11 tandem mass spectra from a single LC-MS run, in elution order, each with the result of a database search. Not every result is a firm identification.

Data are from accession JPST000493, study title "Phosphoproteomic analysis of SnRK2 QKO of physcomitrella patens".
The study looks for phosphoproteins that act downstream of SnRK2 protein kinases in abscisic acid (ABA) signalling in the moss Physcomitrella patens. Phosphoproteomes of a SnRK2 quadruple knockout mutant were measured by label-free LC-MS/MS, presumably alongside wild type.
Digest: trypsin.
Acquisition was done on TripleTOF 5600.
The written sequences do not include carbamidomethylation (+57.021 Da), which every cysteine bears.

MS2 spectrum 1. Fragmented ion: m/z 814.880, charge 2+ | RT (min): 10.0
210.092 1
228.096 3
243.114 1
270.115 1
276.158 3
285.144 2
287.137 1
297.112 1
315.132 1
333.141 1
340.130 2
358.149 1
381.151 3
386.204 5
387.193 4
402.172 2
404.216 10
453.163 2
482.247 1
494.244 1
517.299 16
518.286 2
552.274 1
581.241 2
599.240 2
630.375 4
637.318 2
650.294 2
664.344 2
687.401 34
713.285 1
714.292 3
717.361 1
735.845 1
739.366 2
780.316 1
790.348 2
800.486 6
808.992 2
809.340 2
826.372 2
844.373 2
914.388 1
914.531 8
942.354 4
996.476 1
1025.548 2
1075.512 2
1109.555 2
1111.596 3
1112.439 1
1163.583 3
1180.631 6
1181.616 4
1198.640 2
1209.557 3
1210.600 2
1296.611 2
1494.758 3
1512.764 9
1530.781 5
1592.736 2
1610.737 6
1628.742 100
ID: GTSSSS(ph)QNIGLLQEK
Estimated probability: 65%
Alternative assignments: GTSSS(ph)SQNIGLLQEK (30%)
The doubt is over which residue is modified.
Assigned peaks for the first candidate: 228.096 b3-H2O | 276.158 y2 | 315.132 b4-H2O | 333.141 b4 | 386.204 y3-H2O | 387.193 y3-NH3 | 404.216 y3 | 517.299 y4 | 630.375 y5 | 687.401 y6 | 735.845 y13²⁺ | 800.486 y7 | 844.373 b9-H3PO4 | 914.531 y8 | 942.354 b9 | 1025.548 y9-NH3 | 1111.596 y10-H3PO4 | 1198.640 y11-H3PO4 | 1296.611 y11 | 1628.742 p

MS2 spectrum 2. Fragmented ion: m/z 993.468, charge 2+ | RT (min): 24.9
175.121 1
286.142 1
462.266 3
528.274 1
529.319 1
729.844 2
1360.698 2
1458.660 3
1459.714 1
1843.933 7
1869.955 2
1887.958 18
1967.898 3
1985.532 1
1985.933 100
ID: GVEIEPYSSLNTS(ph)PTRR
Estimated probability: 60%
Alternative assignments: GVEIEPYSS(ph)LNTSPTRR (10%); GVEIEPYS(ph)SLNTSPTRR (10%); GVEIEPYSSLNT(ph)SPTRR (10%)
The doubt is over which residue is modified.
Assigned peaks for the first candidate: 175.121 y1 | 286.142 b3 | 528.274 b5 | 529.319 y4 | 729.844 y12²⁺ | 1360.698 y12-H3PO4 | 1458.660 y12 | 1985.933 p

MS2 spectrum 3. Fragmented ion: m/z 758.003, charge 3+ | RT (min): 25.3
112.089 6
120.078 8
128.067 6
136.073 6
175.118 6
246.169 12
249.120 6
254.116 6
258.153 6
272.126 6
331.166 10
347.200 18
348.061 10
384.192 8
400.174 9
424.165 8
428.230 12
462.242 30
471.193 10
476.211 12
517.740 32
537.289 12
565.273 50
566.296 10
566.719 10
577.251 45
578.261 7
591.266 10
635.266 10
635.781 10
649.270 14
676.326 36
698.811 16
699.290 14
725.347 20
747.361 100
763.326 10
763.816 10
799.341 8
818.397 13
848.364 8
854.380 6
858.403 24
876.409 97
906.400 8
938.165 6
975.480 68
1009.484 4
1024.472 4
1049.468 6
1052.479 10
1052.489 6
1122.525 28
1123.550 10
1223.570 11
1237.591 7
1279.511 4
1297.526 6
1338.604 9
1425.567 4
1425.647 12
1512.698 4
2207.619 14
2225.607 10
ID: RTTS(ph)HPSSDTFVEAVDDTAR
Estimated probability: 60%
Alternative assignments: RTT(ph)SHPSSDTFVEAVDDTAR (25%); RT(ph)TSHPSSDTFVEAVDDTAR (5%)
The doubt is over which residue is modified.
Assigned peaks for the first candidate: 175.118 y1 | 258.153 b2 | 272.126 internal-PSS | 347.200 y3 | 428.230 b4-H3PO4 | 476.211 b9-H3PO4²⁺ | 565.273 b5-H3PO4 | 566.719 b10-H2O²⁺ | 577.251 y5 | 635.266 internal-PSSDTF | 649.270 b11²⁺ | 676.326 y6 | 698.811 b12²⁺ | 725.347 p-H3PO4³⁺ | 747.361 y7 | 763.326 b13²⁺ | 848.364 b15²⁺ | 858.403 y8-H2O | 876.409 y8 | 975.480 y9 | 1052.479 b10-H3PO4 | 1122.525 y10 | 1223.570 y11 | 1279.511 b11-H2O | 1297.526 b11 | 1338.604 y12 | 1425.647 y13 | 1512.698 y14

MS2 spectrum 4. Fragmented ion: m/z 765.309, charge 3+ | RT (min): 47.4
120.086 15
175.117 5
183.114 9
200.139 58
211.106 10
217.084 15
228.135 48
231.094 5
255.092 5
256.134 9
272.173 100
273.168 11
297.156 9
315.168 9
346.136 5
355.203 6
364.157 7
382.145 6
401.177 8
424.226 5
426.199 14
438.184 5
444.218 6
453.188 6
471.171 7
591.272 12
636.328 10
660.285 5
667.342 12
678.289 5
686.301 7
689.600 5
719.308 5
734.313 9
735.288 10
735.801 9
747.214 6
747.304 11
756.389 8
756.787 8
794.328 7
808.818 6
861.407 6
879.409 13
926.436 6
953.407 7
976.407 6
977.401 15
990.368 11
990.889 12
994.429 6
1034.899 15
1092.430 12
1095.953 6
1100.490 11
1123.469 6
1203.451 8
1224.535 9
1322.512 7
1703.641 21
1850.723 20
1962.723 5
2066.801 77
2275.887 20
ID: NLSEFSM(ox)FTEDGGEGHST(ph)PR
Estimated probability: 98%
Modified residues: oxidation on M7 and phosphorylation on T18
Bonds covered: 13 of 19
Assigned peaks: 175.117 y1 | 200.139 a2 | 211.106 b2-NH3 | 217.084 internal-SE | 228.135 b2 | 272.173 y2 | 297.156 b3-H2O | 315.168 b3 | 355.203 y3-H3PO4 | 382.145 internal-FSM(ox) | 426.199 b4-H2O | 444.218 b4 | 453.188 y3 | 591.272 b5 | 636.328 y6-H3PO4 | 686.301 y13-H3PO4²⁺ | 689.600 y18³⁺ | 734.313 y6 | 735.288 y13²⁺ | 808.818 y14²⁺ | 879.409 y9-H3PO4 | 977.401 y9 | 990.368 y17²⁺ | 994.429 y10-H3PO4 | 1092.430 y10 | 1123.469 y11-H3PO4 | 1203.451 y11-H2O | 1224.535 y12-H3PO4 | 1322.512 y12 | 1703.641 y15 | 1850.723 y16 | 1962.723 y17-NH3 | 2066.801 y18

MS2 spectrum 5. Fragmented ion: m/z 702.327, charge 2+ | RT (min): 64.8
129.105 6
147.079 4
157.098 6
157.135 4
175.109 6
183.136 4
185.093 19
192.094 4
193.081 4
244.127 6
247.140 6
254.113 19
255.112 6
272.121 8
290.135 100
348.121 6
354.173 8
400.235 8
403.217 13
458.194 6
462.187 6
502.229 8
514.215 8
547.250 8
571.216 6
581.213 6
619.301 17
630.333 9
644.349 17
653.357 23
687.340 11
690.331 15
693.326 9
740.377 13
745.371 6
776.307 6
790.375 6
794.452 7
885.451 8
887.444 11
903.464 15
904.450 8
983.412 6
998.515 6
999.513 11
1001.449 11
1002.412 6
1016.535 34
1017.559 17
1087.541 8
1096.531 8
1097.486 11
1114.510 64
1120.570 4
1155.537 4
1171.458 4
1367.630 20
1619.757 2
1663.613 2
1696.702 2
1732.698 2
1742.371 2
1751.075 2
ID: LLGSVS(ph)SNYLPSS
Estimated probability: 40%
Alternative assignments: LLGS(ph)VSSNYLPSS (25%); LLGSVSS(ph)NYLPSS (25%)
The doubt is over which residue is modified.
Assigned peaks for the first candidate: 193.081 y2 | 244.127 internal-GSV | 272.121 y3-H2O | 290.135 y3 | 403.217 y4 | 693.326 p-H2O²⁺ | 903.464 b9-H3PO4 | 983.412 b9-H2O | 1001.449 b9 | 1016.535 b10-H3PO4 | 1097.486 b10-NH3 | 1114.510 b10

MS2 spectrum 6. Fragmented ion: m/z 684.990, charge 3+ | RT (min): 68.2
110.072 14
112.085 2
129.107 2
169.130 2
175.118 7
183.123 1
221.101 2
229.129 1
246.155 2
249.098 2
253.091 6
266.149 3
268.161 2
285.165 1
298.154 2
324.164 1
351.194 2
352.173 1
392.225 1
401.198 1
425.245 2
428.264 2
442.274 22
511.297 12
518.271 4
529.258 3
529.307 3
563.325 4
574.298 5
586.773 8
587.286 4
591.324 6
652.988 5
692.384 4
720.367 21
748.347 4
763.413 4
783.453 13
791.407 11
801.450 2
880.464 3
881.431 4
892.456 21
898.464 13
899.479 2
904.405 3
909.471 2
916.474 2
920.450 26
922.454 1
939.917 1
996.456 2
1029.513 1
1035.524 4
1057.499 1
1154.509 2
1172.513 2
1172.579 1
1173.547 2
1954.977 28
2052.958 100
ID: RASLYEAEHDGS(ph)KSPVAR
Estimated probability: 50%
Alternative assignments: RASLYEAEHDGSKS(ph)PVAR (50%)
The doubt is over which residue is modified.
Assigned peaks for the first candidate: 110.072 immonium H | 175.118 y1 | 229.129 y2-NH3 | 246.155 y2 | 253.091 internal-HD | 298.154 b3-NH3 | 352.173 b6-NH3²⁺ | 392.225 y8-H3PO4²⁺ | 425.245 y4-NH3 | 428.264 b4 | 442.274 y4 | 511.297 y5-H2O | 518.271 y10-H3PO4²⁺ | 529.258 b9²⁺ | 529.307 y5 | 563.325 a5 | 574.298 b5-NH3 | 586.773 b10²⁺ | 591.324 b5 | 720.367 b6 | 763.413 a7 | 783.453 y8-H3PO4 | 791.407 b7 | 881.431 y8 | 892.456 a8 | 898.464 y9-H3PO4 | 904.405 b16²⁺ | 920.450 b8 | 939.917 b17²⁺ | 996.456 y9 | 1029.513 a9 | 1035.524 y10-H3PO4 | 1057.499 b9 | 1154.509 b10-H2O | 1172.513 b10 | 2052.958 p

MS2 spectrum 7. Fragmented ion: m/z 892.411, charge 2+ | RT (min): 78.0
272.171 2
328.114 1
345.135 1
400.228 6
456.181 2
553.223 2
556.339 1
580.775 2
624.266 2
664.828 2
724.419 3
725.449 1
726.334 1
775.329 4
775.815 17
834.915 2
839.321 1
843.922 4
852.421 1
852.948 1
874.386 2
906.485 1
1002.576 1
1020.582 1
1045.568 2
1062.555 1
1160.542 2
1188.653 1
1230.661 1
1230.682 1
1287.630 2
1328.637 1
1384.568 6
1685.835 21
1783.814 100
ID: (pyro)-QSEQPAPTAS(ph)PARPGAR
Estimated probability: 90%
Modified residues: cyclisation to pyroglutamate on the N-terminus and phosphorylation on S10
Bonds covered: 7 of 16
Assigned peaks: 328.114 b3 | 400.228 y4 | 456.181 b4 | 553.223 b5 | 556.339 y5 | 580.775 y11²⁺ | 624.266 b6 | 664.828 y13²⁺ | 724.419 y7 | 874.386 y8-NH3 | 1160.542 y11 | 1230.661 y13-H3PO4 | 1328.637 y13 | 1384.568 b13 | 1783.814 p

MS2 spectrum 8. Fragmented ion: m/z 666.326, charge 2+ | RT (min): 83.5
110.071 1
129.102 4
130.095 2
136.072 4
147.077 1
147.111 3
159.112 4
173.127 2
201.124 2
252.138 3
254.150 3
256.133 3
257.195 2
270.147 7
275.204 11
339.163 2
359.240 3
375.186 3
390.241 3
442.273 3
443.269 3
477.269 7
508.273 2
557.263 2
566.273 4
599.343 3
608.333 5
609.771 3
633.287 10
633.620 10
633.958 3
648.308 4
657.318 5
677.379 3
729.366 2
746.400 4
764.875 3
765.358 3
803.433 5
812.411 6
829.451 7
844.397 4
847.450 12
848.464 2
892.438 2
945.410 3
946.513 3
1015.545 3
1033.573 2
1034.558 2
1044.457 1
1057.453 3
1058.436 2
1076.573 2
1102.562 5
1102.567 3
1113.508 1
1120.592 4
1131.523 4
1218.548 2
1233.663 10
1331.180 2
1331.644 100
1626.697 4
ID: ISSVTS(ph)SISDKK
Estimated probability: 75%
Alternative assignments: ISSVT(ph)SSISDKK (20%)
The doubt is over which residue is modified.
Assigned peaks for the first candidate: 129.102 y1-H2O | 147.111 y1 | 173.127 a2 | 201.124 b2 | 257.195 y2-H2O | 270.147 b3-H2O | 275.204 y2 | 375.186 internal-SSVT | 390.241 y3 | 477.269 y4 | 557.263 y10-H2O²⁺ | 566.273 y10²⁺ | 657.318 p-H2O²⁺ | 677.379 y6 | 746.400 y7-H3PO4 | 844.397 y7 | 847.450 y8-H3PO4 | 945.410 y8 | 946.513 y9-H3PO4 | 1057.453 b10 | 1113.508 y10-H2O | 1120.592 y11-H3PO4 | 1131.523 y10 | 1218.548 y11 | 1331.644 p

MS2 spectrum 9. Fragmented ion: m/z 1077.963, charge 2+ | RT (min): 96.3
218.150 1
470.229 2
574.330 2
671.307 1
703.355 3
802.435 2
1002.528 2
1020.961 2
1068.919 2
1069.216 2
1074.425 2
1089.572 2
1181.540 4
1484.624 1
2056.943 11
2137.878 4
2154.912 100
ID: APTAESNGNGS(ph)SAEVEEQVAK
Estimated probability: 45%
Alternative assignments: APTAESNGNGSS(ph)AEVEEQVAK (40%)
The doubt is over which residue is modified.
Assigned peaks for the first candidate: 218.150 y2 | 470.229 b5 | 574.330 y5 | 671.307 b7 | 703.355 y6 | 802.435 y7 | 1002.528 y9 | 1089.572 y10 | 1484.624 y14

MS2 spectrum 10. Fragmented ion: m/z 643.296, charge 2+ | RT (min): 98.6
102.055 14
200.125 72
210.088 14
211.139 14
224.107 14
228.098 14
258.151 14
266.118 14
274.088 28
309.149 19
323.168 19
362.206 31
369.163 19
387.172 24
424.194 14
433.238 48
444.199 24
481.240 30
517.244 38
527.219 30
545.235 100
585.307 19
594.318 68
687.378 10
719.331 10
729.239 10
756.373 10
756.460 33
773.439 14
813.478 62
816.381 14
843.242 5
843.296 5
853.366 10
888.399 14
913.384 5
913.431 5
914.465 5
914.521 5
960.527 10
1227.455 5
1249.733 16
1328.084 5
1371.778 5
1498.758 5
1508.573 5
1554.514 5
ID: T(ph)GSM(ox)GIPIASQK
Estimated probability: 55%
Alternative assignments: TGS(ph)M(ox)GIPIASQK (45%)
The doubt is over which residue is modified.
Assigned peaks for the first candidate: 228.098 b3-H3PO4 | 362.206 y3 | 433.238 y4 | 545.235 b6-H3PO4 | 594.318 p-H3PO4²⁺ | 756.460 y7 | 813.478 y8 | 853.366 b8 | 913.431 b10-H3PO4 | 960.527 y9

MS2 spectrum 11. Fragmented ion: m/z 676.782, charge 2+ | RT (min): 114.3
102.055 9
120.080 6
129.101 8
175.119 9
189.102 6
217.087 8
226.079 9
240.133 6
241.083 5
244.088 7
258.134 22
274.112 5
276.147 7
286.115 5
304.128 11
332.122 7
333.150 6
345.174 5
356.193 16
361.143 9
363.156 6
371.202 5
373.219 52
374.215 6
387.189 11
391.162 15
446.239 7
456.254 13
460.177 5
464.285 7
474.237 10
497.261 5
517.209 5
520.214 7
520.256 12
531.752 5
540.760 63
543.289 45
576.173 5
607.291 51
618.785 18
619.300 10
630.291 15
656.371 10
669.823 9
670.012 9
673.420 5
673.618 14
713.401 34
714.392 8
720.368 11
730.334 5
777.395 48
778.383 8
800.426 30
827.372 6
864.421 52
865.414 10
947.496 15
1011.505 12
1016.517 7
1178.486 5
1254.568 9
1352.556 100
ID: SSS(ph)FSGLSM(ox)PTR
Estimated probability: 80%
Alternative assignments: SS(ph)SFSGLSM(ox)PTR (10%); S(ph)SSFSGLSM(ox)PTR (5%)
The doubt is over which residue is modified.
Assigned peaks for the first candidate: 120.080 immonium F | 175.119 y1 | 356.193 y3-NH3 | 373.219 y3 | 391.162 b4-H3PO4 | 456.254 y4-CH4SO | 520.256 y4 | 540.760 y10-H3PO4²⁺ | 543.289 y5-CH4SO | 576.173 b5 | 607.291 y5 | 656.371 y6-CH4SO | 720.368 y6 | 777.395 y7 | 800.426 y8-CH4SO | 864.421 y8 | 947.496 y9-CH4SO | 1011.505 y9 | 1178.486 y10 | 1352.556 p